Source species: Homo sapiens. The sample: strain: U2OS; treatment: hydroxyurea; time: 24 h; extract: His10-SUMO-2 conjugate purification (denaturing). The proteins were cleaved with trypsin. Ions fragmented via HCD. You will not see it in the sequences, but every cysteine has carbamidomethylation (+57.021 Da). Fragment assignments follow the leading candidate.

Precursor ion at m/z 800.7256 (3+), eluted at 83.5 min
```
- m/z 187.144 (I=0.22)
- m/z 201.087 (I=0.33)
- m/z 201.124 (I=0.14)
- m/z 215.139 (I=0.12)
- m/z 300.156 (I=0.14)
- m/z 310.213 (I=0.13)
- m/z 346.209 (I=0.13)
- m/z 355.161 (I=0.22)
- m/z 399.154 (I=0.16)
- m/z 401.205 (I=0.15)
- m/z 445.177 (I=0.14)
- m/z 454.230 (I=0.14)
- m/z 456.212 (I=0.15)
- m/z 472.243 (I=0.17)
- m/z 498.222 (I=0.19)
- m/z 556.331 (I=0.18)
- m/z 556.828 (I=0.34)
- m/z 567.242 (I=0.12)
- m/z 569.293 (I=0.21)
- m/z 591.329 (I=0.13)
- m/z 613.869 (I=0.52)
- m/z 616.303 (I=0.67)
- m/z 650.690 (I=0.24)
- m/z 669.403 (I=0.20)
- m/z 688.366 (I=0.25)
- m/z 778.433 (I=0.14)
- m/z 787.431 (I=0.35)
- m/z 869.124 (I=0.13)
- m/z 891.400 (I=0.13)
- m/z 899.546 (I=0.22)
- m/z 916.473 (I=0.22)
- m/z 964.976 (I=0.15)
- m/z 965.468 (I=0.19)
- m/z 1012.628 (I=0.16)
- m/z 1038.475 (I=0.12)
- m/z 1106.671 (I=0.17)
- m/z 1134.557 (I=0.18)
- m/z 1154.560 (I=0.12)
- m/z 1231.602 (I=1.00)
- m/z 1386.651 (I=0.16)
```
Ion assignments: y3 at 346.21, y6 at 688.37, y7 at 787.43, y8 at 916.47, y10 at 1134.56, y11 at 1231.60, y11²⁺ at 616.30, y18²⁺ at 964.98, b2 at 201.09, b3 at 300.16, b4 at 401.21, b5 at 472.24, b6 at 569.29, b5-H2O at 454.23, b11-H2O at 1038.48, internal VT at 201.12, internal PDGE at 399.15, internal PSME at 445.18, internal PDGEV at 498.22
Sequences that fit:
- AEVTAPDGEVSLPSMEVDVQAQK - 99%
Mods: none
Chemical formula: C101H166N26O39S
Theoretical neutral mass: 2399.1526 Da
Mass error: +1.0 ppm
Share of listed intensity explained: 55%
Backbone bonds with an ion: 11 of 22
Protein match: Protein AHNAK2 (AHNAK2, Q8IVF2)
Organism: Homo sapiens
Precursor neutral mass: 2399.155 Da
Order not fixed by the main ion series: A1-E2, D7-L12, S14-M15, D18-Q20, A21-K23